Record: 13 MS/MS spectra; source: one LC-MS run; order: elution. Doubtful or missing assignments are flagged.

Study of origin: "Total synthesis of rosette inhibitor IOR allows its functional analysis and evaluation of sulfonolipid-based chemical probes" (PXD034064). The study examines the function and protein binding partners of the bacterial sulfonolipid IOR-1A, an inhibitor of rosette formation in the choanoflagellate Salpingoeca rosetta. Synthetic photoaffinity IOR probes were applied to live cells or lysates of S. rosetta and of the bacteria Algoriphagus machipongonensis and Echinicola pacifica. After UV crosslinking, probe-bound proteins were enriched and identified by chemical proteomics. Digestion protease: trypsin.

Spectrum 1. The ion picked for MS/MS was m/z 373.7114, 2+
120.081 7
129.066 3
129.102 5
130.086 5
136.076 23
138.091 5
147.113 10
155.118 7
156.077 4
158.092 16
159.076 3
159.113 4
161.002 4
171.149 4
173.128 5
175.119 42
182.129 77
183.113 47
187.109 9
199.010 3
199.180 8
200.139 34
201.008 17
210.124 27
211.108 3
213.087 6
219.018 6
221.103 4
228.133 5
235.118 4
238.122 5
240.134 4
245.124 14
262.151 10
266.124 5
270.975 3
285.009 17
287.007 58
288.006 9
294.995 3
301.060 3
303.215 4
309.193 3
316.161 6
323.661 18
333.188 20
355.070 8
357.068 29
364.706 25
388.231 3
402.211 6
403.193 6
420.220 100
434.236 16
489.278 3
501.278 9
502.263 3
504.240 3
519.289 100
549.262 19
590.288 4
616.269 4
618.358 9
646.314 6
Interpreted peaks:
  158.092 y1-NH3
  159.076 SA internal
  159.113 VS-CO internal
  175.119 y1
  187.109 VS internal
  200.139 a2
  210.124 b2-H2O
  211.108 b2-NH3
  228.133 b2
  245.124 y2-NH3
  262.151 y2
  309.193 b3-H2O
  316.161 y3-NH3
  333.188 y3
  364.706 parent-H2O^2+
  402.211 y4-H2O
  403.193 y4-NH3
  420.220 y4
  501.278 y5-H2O
  502.263 y5-NH3
  519.289 y5
  618.358 y6
Candidate peptides:
  QVVSASR [0.98]
Calculated mass: 745.4083 Da; Matched intensity: 49%; Backbone bonds with an ion: 6 of 6; From protein: Guanine nucleotide binding protein (PTSG_01790, F2TYZ1); Residues whose order the peaks leave open: none

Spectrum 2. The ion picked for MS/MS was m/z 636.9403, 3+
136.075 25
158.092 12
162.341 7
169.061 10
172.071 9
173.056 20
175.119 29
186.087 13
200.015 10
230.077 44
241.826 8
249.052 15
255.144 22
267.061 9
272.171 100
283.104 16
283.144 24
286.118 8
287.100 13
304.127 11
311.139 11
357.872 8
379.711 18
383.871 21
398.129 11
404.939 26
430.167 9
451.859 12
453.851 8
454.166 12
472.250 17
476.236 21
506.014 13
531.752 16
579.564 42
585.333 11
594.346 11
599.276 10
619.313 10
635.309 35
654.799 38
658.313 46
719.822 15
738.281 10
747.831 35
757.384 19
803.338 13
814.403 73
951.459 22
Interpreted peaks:
  158.092 y1-NH3
  173.056 GD internal
  175.119 y1
  186.087 GQ internal
  230.077 b3
  255.144 y2-NH3
  272.171 y2
  287.100 b4
  398.129 b5-NH3
  454.166 b6-H2O
  472.250 y4
  476.236 y9^2+
  531.752 y10-NH3^2+
  654.799 y13^2+
  658.313 y6
  747.831 y15^2+
  757.384 y7
  814.403 y8
  951.459 y9
Candidate peptides:
  GGDGQGEGGDQHGVGEAEPR [0.99]
Calculated mass: 1907.7994 Da; Matched intensity: 57%; Backbone bonds with an ion: 11 of 19; From protein: KIF-binding protein (PTSG_12368, F2UD68); Residues whose order the peaks leave open: G1-D3, G6-E7, G8-Q11, G15-E16, A17-E18

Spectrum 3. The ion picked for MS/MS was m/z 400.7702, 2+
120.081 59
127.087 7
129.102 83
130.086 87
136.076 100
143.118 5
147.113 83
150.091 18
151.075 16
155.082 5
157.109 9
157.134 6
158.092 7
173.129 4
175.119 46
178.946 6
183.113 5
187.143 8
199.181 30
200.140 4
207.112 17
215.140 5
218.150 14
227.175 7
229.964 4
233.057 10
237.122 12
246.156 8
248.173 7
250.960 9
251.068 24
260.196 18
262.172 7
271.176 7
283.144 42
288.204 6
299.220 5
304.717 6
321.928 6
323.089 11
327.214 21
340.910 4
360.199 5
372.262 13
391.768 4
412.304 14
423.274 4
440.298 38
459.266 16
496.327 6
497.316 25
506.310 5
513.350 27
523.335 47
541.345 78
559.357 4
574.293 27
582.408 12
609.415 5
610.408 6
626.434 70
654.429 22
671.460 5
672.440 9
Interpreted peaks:
  157.109 y1-H2O
  158.092 y1-NH3
  175.119 y1
  248.173 b5-H2O^2+
  271.176 y2-NH3
  288.204 y2
  391.768 parent-H2O^2+
  440.298 y4-H2O
  513.350 b5
  541.345 y5-H2O
  559.357 y5
  626.434 b6
  654.429 y6-H2O
  672.440 y6
Candidate peptides:
  KLTAVLR [0.45]
  RGILTLK [0.15]

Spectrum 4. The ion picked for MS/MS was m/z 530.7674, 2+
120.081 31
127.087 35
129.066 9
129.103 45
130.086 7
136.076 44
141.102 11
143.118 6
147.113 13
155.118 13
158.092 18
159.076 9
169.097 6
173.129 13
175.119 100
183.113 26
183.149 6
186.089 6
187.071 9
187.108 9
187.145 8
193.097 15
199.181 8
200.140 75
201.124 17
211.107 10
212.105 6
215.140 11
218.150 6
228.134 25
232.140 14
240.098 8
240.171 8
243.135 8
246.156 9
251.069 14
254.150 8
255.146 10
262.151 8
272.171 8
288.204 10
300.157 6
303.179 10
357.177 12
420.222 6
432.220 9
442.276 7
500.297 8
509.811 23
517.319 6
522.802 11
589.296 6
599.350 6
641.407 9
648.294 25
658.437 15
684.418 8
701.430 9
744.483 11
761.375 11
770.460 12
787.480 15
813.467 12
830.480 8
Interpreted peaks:
  158.092 y1-NH3
  159.076 a2
  175.119 y1
  187.071 b2
  300.157 b3
  303.179 y2
  432.220 y3
  648.294 y5
  761.375 y6
Candidate peptides:
  ADLLTDEQR [0.80]

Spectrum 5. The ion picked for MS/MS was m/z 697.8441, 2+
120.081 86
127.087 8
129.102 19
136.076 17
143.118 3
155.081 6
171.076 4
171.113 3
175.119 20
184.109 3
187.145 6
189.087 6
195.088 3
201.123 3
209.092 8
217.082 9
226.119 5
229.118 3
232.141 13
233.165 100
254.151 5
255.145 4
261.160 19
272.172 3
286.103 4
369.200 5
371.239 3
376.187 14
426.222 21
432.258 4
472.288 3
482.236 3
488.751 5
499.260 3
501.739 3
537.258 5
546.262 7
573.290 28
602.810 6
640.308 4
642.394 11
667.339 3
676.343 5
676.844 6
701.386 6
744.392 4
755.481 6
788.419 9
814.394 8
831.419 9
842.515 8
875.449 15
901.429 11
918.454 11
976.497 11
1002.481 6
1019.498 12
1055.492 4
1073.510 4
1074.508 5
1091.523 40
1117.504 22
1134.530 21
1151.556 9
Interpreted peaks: none
Candidate peptides: no peptide assigned

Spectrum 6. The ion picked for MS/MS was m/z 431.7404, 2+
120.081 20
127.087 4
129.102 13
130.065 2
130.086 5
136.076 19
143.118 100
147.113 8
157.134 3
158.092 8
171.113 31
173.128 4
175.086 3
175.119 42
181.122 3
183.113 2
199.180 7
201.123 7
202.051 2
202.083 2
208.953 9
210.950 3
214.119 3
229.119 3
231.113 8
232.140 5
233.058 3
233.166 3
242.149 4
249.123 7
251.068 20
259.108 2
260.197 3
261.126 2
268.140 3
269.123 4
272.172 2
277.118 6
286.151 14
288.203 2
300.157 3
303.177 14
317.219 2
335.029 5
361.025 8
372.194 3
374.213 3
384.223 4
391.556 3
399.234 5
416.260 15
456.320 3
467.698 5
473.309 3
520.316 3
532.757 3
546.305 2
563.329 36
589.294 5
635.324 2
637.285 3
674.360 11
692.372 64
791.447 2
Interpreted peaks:
  120.081 Imm-F
  143.118 a2
  158.092 y1-NH3
  171.113 b2
  175.119 y1
  201.123 VE-CO internal
  229.119 VE internal
  242.149 LQ internal
  249.123 EF-CO internal
  259.108 EF-H2O internal
  277.118 EF internal
  286.151 y2-NH3
  300.157 b3
  303.177 y2
  399.234 y3-NH3
  416.260 y3
  546.305 y4-NH3
  563.329 y4
  674.360 y5-H2O
  692.372 y5
  791.447 y6
Candidate peptides:
  AVEFLQR [0.90]
Calculated mass: 861.4709 Da; Matched intensity: 66%; Backbone bonds with an ion: 6 of 6; From protein: Nuclear pore protein (PTSG_11587, F2TWJ9); Residues whose order the peaks leave open: none

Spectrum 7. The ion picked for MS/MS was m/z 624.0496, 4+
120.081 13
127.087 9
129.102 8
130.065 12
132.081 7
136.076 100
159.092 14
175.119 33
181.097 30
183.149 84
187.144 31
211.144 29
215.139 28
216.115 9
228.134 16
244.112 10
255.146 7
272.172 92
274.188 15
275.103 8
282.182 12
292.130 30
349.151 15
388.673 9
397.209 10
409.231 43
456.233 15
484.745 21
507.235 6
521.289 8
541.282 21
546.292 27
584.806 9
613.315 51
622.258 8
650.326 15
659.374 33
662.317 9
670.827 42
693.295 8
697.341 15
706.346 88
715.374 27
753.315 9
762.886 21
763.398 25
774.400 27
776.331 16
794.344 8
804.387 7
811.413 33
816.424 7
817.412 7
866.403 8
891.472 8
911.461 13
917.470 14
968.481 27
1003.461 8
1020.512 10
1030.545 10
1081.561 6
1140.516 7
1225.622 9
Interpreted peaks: none
Candidate peptides: not identified

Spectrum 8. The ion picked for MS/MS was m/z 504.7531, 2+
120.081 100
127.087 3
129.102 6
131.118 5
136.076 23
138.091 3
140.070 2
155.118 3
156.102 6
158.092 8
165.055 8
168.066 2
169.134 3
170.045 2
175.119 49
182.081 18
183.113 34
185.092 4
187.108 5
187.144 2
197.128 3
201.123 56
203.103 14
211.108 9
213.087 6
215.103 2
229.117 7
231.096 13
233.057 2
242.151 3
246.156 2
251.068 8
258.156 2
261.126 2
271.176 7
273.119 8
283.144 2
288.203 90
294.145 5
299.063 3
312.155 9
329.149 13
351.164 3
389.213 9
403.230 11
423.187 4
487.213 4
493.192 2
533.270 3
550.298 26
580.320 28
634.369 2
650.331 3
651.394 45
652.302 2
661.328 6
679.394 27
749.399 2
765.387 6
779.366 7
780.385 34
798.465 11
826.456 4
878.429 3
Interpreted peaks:
  120.081 Imm-F
  158.092 y1-NH3
  175.119 y1
  201.123 a2
  203.103 TE-CO internal
  211.108 b2-H2O
  213.087 TE-H2O internal
  229.117 b2
  231.096 TE internal
  271.176 y2-NH3
  288.203 y2
  312.155 b3-H2O
  403.230 y3
  493.192 TEFD internal
  533.270 y4-NH3
  550.298 y4
  661.328 y5-H2O
  780.385 y6
Candidate peptides:
  EVTEFDLR [0.85]
Calculated mass: 1007.4924 Da; Matched intensity: 56%; Backbone bonds with an ion: 5 of 7; From protein: Uncharacterized protein (PTSG_04857, F2U9W7); Residues whose order the peaks leave open: E1-V2, T3-E4

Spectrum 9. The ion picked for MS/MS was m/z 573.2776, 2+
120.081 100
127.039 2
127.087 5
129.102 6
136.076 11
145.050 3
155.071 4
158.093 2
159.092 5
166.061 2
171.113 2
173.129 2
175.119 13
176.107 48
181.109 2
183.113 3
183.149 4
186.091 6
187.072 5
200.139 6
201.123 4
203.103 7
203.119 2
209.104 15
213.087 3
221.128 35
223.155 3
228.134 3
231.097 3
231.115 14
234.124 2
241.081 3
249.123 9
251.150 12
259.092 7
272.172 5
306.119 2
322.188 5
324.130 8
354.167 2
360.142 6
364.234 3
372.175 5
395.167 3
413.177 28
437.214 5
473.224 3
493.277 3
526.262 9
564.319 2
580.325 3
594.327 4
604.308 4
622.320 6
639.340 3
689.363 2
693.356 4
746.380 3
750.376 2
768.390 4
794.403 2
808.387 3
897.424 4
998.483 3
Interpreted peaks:
  120.081 Imm-F
  181.109 HA-CO internal
  187.072 y2-H2O
  203.103 TE-CO internal
  209.104 HA internal
  213.087 TE-H2O internal
  221.128 a2
  223.155 LH-CO internal
  231.097 TE internal
  231.115 b2-H2O
  241.081 EE-H2O internal
  249.123 b2
  251.150 LH internal
  259.092 EE internal
  322.188 LHA internal
  324.130 HAD internal
  354.167 EEI-H2O internal
  360.142 TEE internal
  364.234 ILH internal
  372.175 EEI internal
  395.167 y4-H2O
  413.177 y4
  437.214 LHAD internal
  473.224 TEEI internal
  493.277 EILH internal
  526.262 y5
  639.340 y6
  750.376 y7-H2O
  768.390 y7
  897.424 y8
  998.483 y9
Candidate peptides:
  FTEEILHADA [0.95]
Calculated mass: 1144.5401 Da; Matched intensity: 64%; Backbone bonds with an ion: 6 of 9; From protein: DM10 domain-containing protein (PTSG_01492, F2U0H9); Residues whose order the peaks leave open: H7-A10

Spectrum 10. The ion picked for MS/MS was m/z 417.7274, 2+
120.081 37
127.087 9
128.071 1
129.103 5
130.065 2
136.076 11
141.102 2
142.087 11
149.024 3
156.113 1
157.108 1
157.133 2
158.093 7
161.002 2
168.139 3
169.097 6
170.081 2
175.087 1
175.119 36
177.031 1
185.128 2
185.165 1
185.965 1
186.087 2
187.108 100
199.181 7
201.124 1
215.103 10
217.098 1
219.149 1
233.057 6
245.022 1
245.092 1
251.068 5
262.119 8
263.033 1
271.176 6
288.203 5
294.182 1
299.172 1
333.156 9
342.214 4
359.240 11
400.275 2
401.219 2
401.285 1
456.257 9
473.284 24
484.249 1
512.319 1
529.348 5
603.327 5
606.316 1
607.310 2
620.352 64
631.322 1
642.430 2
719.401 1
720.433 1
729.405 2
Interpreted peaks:
  120.081 Imm-F
  157.108 y1-H2O
  157.133 AL-CO internal
  158.093 y1-NH3
  175.119 y1
  185.128 AL internal
  186.087 NA internal
  187.108 a2
  215.103 b2
  262.119 FN internal
  271.176 y2-NH3
  288.203 y2
  299.172 NAL internal
  333.156 FNA internal
  342.214 y3-NH3
  359.240 y3
  456.257 y4-NH3
  473.284 y4
  603.327 y5-NH3
  620.352 y5
Candidate peptides:
  DVFNALR [0.85]
Calculated mass: 833.4396 Da; Matched intensity: 75%; Backbone bonds with an ion: 5 of 6; From protein: non-specific serine/threonine protein kinase (PTSG_03674, F2U695); Residues whose order the peaks leave open: D1-V2

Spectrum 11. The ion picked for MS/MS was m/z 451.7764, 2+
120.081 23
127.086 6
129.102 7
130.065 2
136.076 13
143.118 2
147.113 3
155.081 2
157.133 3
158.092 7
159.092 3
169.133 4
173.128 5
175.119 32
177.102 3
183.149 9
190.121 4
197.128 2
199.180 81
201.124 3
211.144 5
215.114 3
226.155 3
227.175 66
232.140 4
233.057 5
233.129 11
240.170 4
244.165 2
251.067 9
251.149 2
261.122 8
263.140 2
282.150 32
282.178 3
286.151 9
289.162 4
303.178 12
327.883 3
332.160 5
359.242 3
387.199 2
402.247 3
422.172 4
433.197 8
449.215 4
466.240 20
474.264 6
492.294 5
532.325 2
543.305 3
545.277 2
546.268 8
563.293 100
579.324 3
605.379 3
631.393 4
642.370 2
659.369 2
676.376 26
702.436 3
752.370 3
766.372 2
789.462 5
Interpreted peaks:
  136.076 Imm-Y
  158.092 y1-NH3
  175.119 y1
  183.149 LP-CO internal
  199.180 a2
  211.144 LP internal
  215.114 y2-NH3
  227.175 b2
  232.140 y2
  233.129 PY-CO internal
  261.122 PY internal
  282.150 y5^2+
  286.151 y3-NH3
  303.178 y3
  332.160 PYA internal
  449.215 y4-NH3
  466.240 y4
  546.268 y5-NH3
  563.293 y5
  676.376 y6
  789.462 y7
Candidate peptides:
  LLLPYAGR [0.99]
Calculated mass: 901.5385 Da; Matched intensity: 73%; Backbone bonds with an ion: 7 of 7; From protein: Uncharacterized protein (PTSG_06394, F2UCS6); Residues whose order the peaks leave open: none

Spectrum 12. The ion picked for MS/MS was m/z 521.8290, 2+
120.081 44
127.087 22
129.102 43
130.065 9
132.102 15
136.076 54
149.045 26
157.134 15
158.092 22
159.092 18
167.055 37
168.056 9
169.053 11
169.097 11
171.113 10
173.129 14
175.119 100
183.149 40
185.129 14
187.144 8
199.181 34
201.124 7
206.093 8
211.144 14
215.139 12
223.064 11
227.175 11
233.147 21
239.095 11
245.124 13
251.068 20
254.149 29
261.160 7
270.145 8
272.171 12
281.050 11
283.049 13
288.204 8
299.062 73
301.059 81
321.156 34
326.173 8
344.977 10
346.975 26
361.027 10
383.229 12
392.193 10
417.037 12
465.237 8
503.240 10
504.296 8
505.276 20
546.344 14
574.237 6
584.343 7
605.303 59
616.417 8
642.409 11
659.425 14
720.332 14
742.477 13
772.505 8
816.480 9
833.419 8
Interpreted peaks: none
Candidate peptides: unknown

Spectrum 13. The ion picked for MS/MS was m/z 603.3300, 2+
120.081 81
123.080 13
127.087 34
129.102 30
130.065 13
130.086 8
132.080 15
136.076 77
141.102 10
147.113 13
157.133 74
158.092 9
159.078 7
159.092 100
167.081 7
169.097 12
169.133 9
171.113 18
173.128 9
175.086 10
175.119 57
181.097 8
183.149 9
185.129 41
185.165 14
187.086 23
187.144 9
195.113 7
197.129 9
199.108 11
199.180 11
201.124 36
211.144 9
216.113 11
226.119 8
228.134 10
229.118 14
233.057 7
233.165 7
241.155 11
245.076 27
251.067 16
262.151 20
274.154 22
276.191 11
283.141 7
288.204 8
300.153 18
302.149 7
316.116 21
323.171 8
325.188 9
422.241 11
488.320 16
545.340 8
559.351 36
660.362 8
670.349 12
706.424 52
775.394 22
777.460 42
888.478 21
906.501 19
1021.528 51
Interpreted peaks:
  120.081 Imm-F
  157.133 a2
  158.092 y1-NH3
  175.119 y1
  185.129 b2
  300.153 b3
  488.320 y4
  559.351 y5
  706.424 y6
  777.460 y7
  906.501 y8
  1021.528 y9
Candidate peptides:
  ALDEAFATIVR [0.99]
Calculated mass: 1204.6452 Da; Matched intensity: 37%; Backbone bonds with an ion: 7 of 10; From protein: Uncharacterized protein (PTSG_09541, F2ULA7); Residues whose order the peaks leave open: A1-L2, T8-V10